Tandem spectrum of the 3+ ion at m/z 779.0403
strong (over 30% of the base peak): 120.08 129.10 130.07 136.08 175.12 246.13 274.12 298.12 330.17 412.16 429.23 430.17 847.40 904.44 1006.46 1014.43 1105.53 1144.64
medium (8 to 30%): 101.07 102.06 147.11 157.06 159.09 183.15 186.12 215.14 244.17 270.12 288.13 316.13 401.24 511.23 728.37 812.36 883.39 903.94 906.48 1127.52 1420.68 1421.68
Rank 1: EWNVIC[+57.0215]ITDVVYN[+0.9840]HTAANSK, fairly confident, 85%
Chemical formula: C102H155N27O34S; Calculated monoisotopic mass: 2334.0950 Da; Precursor error: +1.7 ppm; Matched intensity: 61%; Protein match: Glycogen debranching enzyme (AGL, P35573); Residues: 207-226; Species: Homo sapiens; Precursor neutral mass: 2334.099 Da; Order not shown by the fragments: E1-W2, C6-I7, T8-V10, Y12-N13, H14-S19
Fragment ions:
412.16: b3-H2O
298.12: b2-H2O
274.12: IC[+57.0215] internal
136.08: immonium Y
330.17: ITD internal
1006.46: y9
847.40: y15(2+)
246.13: IC[+57.0215]-CO internal
429.23: ITDV internal
904.44: y16(2+) 13C
430.17: b3
1105.53: y10
129.10: y1-H2O
288.13: a2
147.11: y1
316.13: b2
903.94: y16(2+)
1421.68: y13 13C
511.23: b4-H2O
728.37: y7
159.09: immonium W
215.14: IT internal
1420.68: y13
102.06: a1

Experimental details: The specimen is from Homo sapiens. The sample: material: kidney tissue; method: LC-MS/MS, Q Exactive HF. Proteins were cut into peptides with trypsin. The peptide ions were fragmented by HCD.